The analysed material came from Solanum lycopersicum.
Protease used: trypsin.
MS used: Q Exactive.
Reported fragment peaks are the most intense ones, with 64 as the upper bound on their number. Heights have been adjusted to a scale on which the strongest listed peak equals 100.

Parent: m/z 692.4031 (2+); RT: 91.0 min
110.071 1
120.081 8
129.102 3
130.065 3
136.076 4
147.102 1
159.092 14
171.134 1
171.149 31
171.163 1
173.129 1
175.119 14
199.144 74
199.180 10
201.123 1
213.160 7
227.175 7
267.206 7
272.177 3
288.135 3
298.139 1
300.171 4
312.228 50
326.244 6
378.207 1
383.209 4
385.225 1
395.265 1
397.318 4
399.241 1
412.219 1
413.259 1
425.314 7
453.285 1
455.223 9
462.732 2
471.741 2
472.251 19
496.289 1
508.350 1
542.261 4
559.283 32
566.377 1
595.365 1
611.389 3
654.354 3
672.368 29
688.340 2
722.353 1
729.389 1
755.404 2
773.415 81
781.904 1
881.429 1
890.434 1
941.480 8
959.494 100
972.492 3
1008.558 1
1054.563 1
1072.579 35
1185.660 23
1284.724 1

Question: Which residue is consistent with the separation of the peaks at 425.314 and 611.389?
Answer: Between the peaks lies a gap of 186.075, matching tryptophan (W), for which the residue mass is 186.079.

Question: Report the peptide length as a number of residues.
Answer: A total of 12 residues.

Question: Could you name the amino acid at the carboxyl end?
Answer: R (arginine).

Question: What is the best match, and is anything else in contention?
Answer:
* VVLLWTLSPAER | confident

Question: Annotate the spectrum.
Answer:
159.092,immonium W
171.149,a2
173.129,internal-LS-CO
175.119,y1
199.144,b2
199.180,internal-LL-CO
201.123,internal-LS
213.160,internal-VL
227.175,internal-LL
272.177,internal-LW-CO
288.135,internal-WT
298.139,internal-PAE
300.171,internal-LW
312.228,b3
326.244,internal-VLL
378.207,y7-H2O^2
397.318,a4
425.314,b4
455.223,y4-NH3
471.741,y8-NH3^2
472.251,y4
542.261,y5-NH3
559.283,y5
611.389,b5
654.354,y6-H2O
672.368,y6
755.404,y7-H2O
773.415,y7
941.480,y8-H2O
959.494,y8
1054.563,y9-H2O
1072.579,y9
1185.660,y10
1284.724,y11

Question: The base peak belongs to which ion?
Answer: The signal at m/z 959.494 corresponds to y8, namely the last 8 residues (WTLSPAER), charge 1+.